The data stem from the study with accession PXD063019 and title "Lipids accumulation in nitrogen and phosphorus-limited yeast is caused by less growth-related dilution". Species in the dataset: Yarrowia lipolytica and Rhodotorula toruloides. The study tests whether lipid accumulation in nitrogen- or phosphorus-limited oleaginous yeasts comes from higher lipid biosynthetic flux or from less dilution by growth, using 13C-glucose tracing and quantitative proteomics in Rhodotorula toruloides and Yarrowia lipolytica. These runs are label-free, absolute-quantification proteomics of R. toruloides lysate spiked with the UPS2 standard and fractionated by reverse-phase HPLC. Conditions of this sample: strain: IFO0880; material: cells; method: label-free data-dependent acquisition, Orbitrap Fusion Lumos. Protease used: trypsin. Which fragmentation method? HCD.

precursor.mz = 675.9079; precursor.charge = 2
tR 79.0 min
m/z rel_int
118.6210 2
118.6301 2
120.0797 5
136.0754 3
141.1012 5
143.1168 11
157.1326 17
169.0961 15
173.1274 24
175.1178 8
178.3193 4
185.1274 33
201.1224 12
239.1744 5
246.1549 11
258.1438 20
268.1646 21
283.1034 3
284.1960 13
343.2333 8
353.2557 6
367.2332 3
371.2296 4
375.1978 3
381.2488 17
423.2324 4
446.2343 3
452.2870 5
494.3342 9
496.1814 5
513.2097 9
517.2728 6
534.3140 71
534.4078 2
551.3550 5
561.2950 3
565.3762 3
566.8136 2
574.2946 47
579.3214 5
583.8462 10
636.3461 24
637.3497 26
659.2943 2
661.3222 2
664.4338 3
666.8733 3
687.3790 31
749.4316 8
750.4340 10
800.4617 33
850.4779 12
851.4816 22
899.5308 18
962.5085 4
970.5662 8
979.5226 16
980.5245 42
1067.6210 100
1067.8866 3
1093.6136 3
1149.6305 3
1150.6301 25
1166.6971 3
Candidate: ALVPAVLIGAAAER
Estimated probability: 0.99
PTMs: none; Formula: C61H107N17O17; Calculated monoisotopic mass: 1349.8031 Da; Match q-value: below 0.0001; Residues the ladder does not order: A1-L2, A12-E13
Fragment annotation:
141.1012 → internal PA-28
157.1326 → a2
169.0961 → internal PA
175.1178 → y1
185.1274 → b2
268.1646 → internal VPA
284.1960 → b3
353.2557 → a4
367.2332 → internal VPAV
375.1978 → y3
381.2488 → b4
446.2343 → y4
452.2870 → b5
494.3342 → internal PAVLI
517.2728 → y5
534.3140 → y11^2+
551.3550 → b6
574.2946 → y6
583.8462 → y12^2+
664.4338 → b7
687.3790 → y7
800.4617 → y8
899.5308 → y9
970.5662 → y10
1067.6210 → y11
1166.6971 → y12